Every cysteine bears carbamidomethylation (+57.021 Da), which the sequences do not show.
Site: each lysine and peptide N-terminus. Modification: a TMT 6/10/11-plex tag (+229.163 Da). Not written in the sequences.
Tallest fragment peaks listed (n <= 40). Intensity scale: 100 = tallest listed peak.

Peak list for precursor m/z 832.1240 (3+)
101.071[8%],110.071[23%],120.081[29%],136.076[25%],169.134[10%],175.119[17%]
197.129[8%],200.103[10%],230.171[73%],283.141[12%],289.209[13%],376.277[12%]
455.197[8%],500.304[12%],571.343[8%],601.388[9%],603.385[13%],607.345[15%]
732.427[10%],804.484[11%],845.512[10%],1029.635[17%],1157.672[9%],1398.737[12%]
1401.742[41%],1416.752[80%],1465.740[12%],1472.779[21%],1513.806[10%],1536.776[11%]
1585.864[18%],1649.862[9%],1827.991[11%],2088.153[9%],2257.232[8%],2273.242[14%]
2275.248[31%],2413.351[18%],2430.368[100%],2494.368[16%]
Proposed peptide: SM(+15.99)KGAGTNEDALIEILTTR, probability 90%
Formula: C100[13C]8H186N26[15N]2O36S
Calculated mass: 2493.3514 Da
Error: -0.5 ppm
Bonds covered: 6 of 18
Order not fixed by the main ion series: S1-D10, I15-T18
Identified fragments: 175.119 y1, 230.171 cleaved tag, 289.209 a1, 603.385 y5, 732.427 y6, 845.512 y7, 1029.635 y9, 1157.672 b8-64, 1401.742 b10-64, 1465.740 b10, 1472.779 b11-64, 1536.776 b11, 1585.864 b12-64, 1649.862 b12, 1827.991 b14-64, 2494.368 precursor

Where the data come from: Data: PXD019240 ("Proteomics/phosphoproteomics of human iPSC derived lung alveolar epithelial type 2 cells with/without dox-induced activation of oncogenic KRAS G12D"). Sample species: Homo sapiens. Conditions of this sample: strain: iPSC line with NKX2-1 GFP and SFTPC tdTomato reporters; material: iPSC-derived alveolar epithelial type 2 cells; genotype: doxycycline-inducible KRAS G12D in AAVS1; extract: whole proteome; tmt mix: doxycycline vs vehicle. Digestion was done with trypsin. Data acquired on Q Exactive HF-X. Peaks come from MaxQuant's processed lists, in which most multiply charged fragments are given as 1+.